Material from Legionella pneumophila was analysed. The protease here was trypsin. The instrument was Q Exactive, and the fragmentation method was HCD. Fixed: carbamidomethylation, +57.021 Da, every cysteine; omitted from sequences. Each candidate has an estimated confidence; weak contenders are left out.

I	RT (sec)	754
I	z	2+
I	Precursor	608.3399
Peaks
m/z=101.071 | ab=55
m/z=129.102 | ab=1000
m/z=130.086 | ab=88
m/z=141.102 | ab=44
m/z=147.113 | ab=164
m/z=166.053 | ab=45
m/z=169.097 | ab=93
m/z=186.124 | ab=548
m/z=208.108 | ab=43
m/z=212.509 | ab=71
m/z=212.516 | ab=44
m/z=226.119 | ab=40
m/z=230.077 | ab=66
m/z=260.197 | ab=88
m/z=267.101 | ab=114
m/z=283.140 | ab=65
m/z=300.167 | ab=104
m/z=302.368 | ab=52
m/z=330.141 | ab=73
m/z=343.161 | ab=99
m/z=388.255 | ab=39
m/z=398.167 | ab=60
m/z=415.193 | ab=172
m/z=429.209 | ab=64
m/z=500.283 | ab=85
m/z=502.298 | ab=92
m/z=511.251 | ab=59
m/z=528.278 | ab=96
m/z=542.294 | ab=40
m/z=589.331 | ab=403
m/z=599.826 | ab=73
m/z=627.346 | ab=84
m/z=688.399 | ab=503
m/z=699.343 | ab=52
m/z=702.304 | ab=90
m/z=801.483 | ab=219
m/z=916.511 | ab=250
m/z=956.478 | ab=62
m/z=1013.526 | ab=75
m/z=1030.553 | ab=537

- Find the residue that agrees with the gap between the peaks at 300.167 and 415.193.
  The spacing of 115.026 matches aspartate (D), whose residue mass is 115.027.

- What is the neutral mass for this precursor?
  Neutral mass: 1214.665 Da; formula: (m/z − 1.00728) × 2.

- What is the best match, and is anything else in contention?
  #1 GKNDIVSNQIK [0.99]

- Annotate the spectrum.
  101.071 [imm(Q)] | 129.102 [y1-H2O] | 130.086 [y1-NH3] | 147.113 [y1] | 169.097 [b2-NH3] | 186.124 [b2] | 230.077 [int. ND] | 260.197 [y2] | 283.140 [b3-NH3] | 300.167 [b3] | 330.141 [int. SNQ] | 343.161 [int. NDI] | 388.255 [y3] | 398.167 [b4-NH3] | 415.193 [b4] | 429.209 [int. VSNQ] | 500.283 [a5] | 502.298 [y4] | 511.251 [b5-NH3] | 528.278 [b5] | 589.331 [y5] | 599.826 [prec-NH3^2+] | 627.346 [b6] | 688.399 [y6] | 801.483 [y7] | 916.511 [y8] | 956.478 [b9] | 1013.526 [y9-NH3] | 1030.553 [y9]

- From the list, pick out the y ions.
  y1, y2, y3, y4, y5, y6, y7, y8 and y9.

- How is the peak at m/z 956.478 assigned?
  m/z 956.478 is labelled b9, which refers to the first 9 residues (GKNDIVSNQ), charge 1+.

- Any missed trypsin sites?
  1, on the C-terminal side of K2.